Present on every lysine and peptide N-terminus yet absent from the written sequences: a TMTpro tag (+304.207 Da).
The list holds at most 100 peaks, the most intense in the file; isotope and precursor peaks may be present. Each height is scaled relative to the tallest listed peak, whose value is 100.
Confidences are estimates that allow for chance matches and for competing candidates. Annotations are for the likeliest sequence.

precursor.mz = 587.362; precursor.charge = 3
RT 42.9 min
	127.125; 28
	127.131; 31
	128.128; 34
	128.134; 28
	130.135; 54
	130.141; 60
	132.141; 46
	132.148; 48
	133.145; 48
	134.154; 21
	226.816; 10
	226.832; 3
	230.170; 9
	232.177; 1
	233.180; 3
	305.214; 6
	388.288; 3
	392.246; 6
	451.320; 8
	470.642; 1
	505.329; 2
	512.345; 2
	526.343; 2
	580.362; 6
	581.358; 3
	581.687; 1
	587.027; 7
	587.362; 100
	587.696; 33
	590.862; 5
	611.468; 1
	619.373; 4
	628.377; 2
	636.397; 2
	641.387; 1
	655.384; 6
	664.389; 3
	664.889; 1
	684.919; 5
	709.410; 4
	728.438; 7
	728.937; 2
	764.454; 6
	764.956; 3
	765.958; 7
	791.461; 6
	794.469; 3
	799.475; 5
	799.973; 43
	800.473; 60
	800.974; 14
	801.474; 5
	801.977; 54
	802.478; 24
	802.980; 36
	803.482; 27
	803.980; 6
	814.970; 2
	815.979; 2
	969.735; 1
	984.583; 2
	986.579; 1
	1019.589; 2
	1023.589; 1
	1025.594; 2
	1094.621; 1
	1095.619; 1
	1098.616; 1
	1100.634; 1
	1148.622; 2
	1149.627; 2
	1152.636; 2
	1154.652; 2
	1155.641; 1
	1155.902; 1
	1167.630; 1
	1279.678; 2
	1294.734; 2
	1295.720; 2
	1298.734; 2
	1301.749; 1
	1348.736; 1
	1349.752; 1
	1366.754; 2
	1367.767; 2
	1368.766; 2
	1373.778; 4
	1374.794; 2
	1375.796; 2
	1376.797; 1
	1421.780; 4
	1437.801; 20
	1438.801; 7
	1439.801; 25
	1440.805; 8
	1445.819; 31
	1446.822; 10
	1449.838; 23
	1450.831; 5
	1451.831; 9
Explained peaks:
* 451.320 = y1 +K
* 580.362 = y2 +E
* 709.410 = y3 +E
* 628.377 = y5^2+ +NK
* 684.919 = y6^2+ +L
* 392.246 = b1 +S
* 505.329 = b2 +L
* 619.373 = b3 +N
* 526.343 = b4^2+ +K
* 590.862 = b5^2+ +E
* 655.384 = b6^2+ +E
* 587.362 = precursor^3+
* 305.214 = tag ion
* 127.125 = reporter
* 127.131 = reporter
* 128.128 = reporter
* 128.134 = reporter
* 130.135 = reporter
* 130.141 = reporter
* 132.141 = reporter
* 132.148 = reporter
* 133.145 = reporter
* 134.154 = reporter
* 587.696 = precursor^3+ 13C
Top hit: SLNKEEK
How sure: 0.90
Competing matches: none in contention
PTMs: only the fixed ones
From protein: Alkyl hydroperoxide reductase, subunit F (ahpF, Q6MK91)
Location: 435-441
Taxon: Bdellovibrio bacteriovorus
Observed mass: 1759.064 Da
Order not fixed by the main ion series: none

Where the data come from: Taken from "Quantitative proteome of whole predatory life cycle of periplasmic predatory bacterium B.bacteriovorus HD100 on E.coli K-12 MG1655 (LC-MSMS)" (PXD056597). This sample is of Bdellovibrio bacteriovorus HD100 origin. Experimental condition: strain: HD100 and K-12 MG1655; material: cell pellet; genotype: wild type; medium: Ca/HEPES buffer. The protease here was trypsin. For these measurements the instrument was Orbitrap Fusion Lumos.